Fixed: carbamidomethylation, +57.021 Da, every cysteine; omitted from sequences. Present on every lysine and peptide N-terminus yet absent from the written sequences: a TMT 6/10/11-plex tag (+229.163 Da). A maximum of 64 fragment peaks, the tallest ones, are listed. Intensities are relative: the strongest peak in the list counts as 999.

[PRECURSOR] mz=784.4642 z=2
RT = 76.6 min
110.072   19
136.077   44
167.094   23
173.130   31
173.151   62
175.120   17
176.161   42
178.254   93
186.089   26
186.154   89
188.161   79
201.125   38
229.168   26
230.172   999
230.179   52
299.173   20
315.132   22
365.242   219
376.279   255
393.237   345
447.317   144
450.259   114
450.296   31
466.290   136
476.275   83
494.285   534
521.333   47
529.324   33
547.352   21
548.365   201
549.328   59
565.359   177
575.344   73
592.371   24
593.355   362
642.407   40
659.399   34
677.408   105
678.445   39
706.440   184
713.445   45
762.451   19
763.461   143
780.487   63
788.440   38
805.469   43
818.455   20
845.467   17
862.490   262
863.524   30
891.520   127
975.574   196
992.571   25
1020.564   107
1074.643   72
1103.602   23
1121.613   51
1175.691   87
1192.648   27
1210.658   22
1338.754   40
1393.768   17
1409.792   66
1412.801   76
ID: YTVLGQETAK, 99%
Modified residues: only the fixed ones
Calculated mass: 1566.9023 Da
Intensity explained: 81%
Cleavages seen: 9 of 9
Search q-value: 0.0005
Protein: ABC transporter substrate-binding protein (Dhaf_4553, B8FWQ6)
Position in protein: 268-277
Neutral mass: 1566.914 Da
Order not fixed by the main ion series: none
Assigned peaks:
| m/z | ion |
|---|---|
| 136.077 | imm. Y |
| 173.130 | int. TV-28 |
| 186.089 | int. GQ |
| 201.125 | int. TV |
| 230.172 | intact tag |
| 299.173 | int. LGQ |
| 315.132 | int. GQE |
| 365.242 | a1 |
| 376.279 | y1 |
| 393.237 | b1 |
| 447.317 | y2 |
| 466.290 | a2 |
| 476.275 | b2-18 |
| 494.285 | b2 |
| 548.365 | y3 |
| 565.359 | a3 |
| 575.344 | b3-18 |
| 593.355 | b3 |
| 659.399 | y4-18 |
| 677.408 | y4 |
| 678.445 | a4 |
| 706.440 | b4 |
| 763.461 | b5 |
| 788.440 | y5-17 |
| 805.469 | y5 |
| 845.467 | y6-17 |
| 862.490 | y6 |
| 863.524 | a6 |
| 891.520 | b6 |
| 975.574 | y7 |
| 992.571 | a7 |
| 1020.564 | b7 |
| 1074.643 | y8 |
| 1103.602 | b8-18 |
| 1121.613 | b8 |
| 1175.691 | y9 |
| 1192.648 | b9 |

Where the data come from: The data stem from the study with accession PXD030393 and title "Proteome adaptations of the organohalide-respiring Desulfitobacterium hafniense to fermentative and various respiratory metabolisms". The sample was prepared from Desulfitobacterium hafniense DCB-2. Cell pellets sonicated, SDS-solubilised, FASP digestion with Lys-C/trypsin, TMT10plex labelling, pooled, OFF-Gel fractionation into 12 fractions; nano RP C18 LC on Orbitrap Fusion Lumos, top-speed DDA with HCD. Sample details: strain: DCB-2; material: cells; extract: OFF-Gel peptide fraction; fraction: 07. The protease used was trypsin. The instrument was Orbitrap Fusion Lumos, and the fragmentation method was HCD.